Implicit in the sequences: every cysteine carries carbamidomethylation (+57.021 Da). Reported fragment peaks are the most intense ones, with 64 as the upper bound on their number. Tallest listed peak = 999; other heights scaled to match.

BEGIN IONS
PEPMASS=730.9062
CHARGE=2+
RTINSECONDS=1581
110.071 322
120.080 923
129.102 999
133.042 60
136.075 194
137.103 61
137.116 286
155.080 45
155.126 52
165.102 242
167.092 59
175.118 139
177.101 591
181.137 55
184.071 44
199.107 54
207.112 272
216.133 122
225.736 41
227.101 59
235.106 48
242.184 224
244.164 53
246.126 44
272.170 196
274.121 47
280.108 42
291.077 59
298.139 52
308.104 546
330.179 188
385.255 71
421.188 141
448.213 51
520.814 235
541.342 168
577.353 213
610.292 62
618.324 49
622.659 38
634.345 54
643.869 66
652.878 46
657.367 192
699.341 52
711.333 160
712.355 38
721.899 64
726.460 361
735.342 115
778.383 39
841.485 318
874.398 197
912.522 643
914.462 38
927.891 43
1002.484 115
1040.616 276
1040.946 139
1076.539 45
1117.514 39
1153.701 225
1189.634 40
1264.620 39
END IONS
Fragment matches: y1 175.12, y2 272.17, y3 385.26, y5 541.34, y7 726.46, y8 841.49, y9 912.52, y10 1040.62, y10++ 520.81, y11 1153.70, y11++ 577.35, y12++ 657.37, b2 308.10, b3 421.19, b6 735.34, b11 1189.63, a2 280.11, prec-H2O++ 721.90, internal LK 242.18, internal CL-CO 246.13, internal CL 274.12, immonium F 120.08, immonium C(cam) 133.04
Suggested sequence: FCLKADGKGVLPR
Estimated probability: 99%
Other candidates: none in contention
Modifications: only the fixed ones | Formula: C65H109N19O17S | Precursor error: +0.6 ppm | Bonds covered: 10 of 12 | Protein match: Integrin alpha-V (ITGAV, P06756) | Residues: 507-519 | Organism: Homo sapiens | Precursor neutral mass: 1459.798 Da | Residues whose order the peaks leave open: G7-K8, G9-V10

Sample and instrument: The sample comes from Homo sapiens. Recorded for this sample: material: primary proximal tubular epithelial cells; method: SILAC spike-in (heavy reference), Q Exactive. For these spectra the fragmentation method was HCD.